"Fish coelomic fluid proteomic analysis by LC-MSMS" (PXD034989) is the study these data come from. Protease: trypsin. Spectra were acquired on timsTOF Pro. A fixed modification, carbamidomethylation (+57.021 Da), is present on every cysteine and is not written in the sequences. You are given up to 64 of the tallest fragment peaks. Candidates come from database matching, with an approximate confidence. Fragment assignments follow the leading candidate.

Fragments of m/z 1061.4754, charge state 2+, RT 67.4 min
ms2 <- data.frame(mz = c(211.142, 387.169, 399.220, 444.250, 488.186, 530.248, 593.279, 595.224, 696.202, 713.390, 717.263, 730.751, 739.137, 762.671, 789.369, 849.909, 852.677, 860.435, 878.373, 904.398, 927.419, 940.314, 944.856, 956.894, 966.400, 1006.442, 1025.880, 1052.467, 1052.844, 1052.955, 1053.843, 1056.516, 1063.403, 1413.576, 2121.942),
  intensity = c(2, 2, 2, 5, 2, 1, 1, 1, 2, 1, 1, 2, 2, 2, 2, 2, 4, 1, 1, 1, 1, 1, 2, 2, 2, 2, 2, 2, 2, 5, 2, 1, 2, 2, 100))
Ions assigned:
precursor+	2121.942
precursor-NH3++	1052.955
y(4)+	444.250
b(2)+	211.142
y(7)+	789.369
precursor-H2O++	1052.467
y(8)+	904.398
Best candidate: IPLWAESCFNDGQCPATR
Estimated probability: 60%
Next best: something else (confidence 40%)